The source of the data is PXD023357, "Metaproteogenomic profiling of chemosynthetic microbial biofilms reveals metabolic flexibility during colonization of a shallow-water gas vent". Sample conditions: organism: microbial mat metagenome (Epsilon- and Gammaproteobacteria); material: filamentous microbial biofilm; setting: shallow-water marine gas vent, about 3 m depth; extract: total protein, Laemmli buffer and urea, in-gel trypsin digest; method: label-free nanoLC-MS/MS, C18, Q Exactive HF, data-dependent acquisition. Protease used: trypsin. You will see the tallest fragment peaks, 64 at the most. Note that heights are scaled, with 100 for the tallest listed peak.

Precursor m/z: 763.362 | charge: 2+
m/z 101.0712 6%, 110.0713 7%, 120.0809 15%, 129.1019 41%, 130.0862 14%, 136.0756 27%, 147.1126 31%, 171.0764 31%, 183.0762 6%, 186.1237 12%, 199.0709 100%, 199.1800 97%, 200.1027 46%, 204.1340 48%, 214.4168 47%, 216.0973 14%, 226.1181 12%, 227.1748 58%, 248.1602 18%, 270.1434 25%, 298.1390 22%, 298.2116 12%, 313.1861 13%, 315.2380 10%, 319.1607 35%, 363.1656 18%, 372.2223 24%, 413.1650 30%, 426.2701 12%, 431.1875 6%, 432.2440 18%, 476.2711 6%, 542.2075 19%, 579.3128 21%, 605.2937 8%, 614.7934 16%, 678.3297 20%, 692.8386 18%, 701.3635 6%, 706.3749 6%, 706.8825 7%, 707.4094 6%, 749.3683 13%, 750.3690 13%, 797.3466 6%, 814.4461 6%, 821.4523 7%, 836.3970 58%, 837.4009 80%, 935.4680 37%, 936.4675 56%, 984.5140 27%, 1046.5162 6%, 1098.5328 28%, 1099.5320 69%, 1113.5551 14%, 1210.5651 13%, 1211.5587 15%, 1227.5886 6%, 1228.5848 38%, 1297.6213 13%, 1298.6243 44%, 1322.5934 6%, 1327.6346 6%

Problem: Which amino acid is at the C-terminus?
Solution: Lysine (K)

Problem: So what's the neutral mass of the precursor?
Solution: 1524.709 Da, calculated as (m/z − 1.00728) × 2.

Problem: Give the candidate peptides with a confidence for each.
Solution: (+26.02)-DGVDEYNKFIDGK, 90%

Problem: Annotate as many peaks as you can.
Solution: 120.0809 (imm(F)), 129.1019 (y1-H2O), 130.0862 (y1-NH3), 136.0756 (imm(Y)), 147.1126 (y1), 171.0764 (a2), 186.1237 (y2-H2O), 199.0709 (b2), 204.1340 (y2), 270.1434 (a3), 298.1390 (b3), 319.1607 (y3), 413.1650 (b4), 432.2440 (y4), 542.2075 (b5), 579.3128 (y5), 614.7934 (y10^2+), 692.8386 (y12^2+), 707.4094 (y6), 821.4523 (y7), 984.5140 (y8), 1113.5551 (y9), 1210.5651 (y10-H2O), 1211.5587 (y10-NH3), 1228.5848 (y10), 1322.5934 (b11)

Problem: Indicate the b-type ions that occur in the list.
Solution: b2, b3, b4, b5 and b11.

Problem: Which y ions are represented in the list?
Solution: y1, y2, y3, y4, y5, y6, y7, y8, y9, y10 and y12.

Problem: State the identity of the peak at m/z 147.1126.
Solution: The ion y1 accounts for m/z 147.1126: the last residue (K), charge 1+.